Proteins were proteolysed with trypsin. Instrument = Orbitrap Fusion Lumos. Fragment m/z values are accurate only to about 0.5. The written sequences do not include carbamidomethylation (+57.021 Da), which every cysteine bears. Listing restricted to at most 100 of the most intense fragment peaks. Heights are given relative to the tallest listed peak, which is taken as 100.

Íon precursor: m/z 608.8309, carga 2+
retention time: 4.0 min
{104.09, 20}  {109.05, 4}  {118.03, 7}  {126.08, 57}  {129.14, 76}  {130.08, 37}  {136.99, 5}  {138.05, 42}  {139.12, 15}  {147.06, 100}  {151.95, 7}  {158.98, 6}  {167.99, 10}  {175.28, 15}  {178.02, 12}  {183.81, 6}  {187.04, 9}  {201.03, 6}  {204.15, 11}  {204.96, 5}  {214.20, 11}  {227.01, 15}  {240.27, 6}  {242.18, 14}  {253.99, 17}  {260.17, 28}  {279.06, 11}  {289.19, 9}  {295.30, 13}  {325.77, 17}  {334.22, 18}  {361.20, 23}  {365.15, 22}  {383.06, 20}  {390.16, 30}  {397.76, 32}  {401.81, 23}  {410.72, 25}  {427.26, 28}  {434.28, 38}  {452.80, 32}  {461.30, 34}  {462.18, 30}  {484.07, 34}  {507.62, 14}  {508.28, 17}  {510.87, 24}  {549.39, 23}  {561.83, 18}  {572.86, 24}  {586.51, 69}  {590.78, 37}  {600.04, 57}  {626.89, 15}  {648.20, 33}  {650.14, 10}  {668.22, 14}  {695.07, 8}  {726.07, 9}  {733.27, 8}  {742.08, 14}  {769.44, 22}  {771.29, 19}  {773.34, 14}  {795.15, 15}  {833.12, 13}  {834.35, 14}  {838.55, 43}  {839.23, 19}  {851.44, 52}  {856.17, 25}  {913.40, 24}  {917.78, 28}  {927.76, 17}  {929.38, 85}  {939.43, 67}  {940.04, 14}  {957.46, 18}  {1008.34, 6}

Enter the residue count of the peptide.
11 amino acid residues.

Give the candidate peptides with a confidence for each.
RPETPSTSTLK [almost certain]

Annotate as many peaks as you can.
147.06 is y1 | 129.14 is a1 or y1-H2O | 939.43 is b9-H2O | 600.04 is prec-H2O(2+) | 484.07 is b4 | 260.17 is y2 | 856.17 is b8 | 361.20 is y3 | 549.39 is y5 | 769.44 is b7 | 365.15 is b3-H2O | 383.06 is b3 | 839.23 is b8-NH3 | 957.46 is b9 | 253.99 is b2 | 668.22 is b6 | 834.35 is y8 | 242.18 is y2-H2O | 650.14 is b6-H2O | 733.27 is y7

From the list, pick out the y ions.
y1, y2, y3, y5, y7 and y8.

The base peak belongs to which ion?
m/z 147.06 is identified as y1, representing the last residue (K), charge 1+.

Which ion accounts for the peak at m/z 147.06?
What appears at m/z 147.06 is y1, namely the last residue (K), charge 1+.

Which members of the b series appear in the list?
b2, b3, b4, b6, b7, b8 and b9.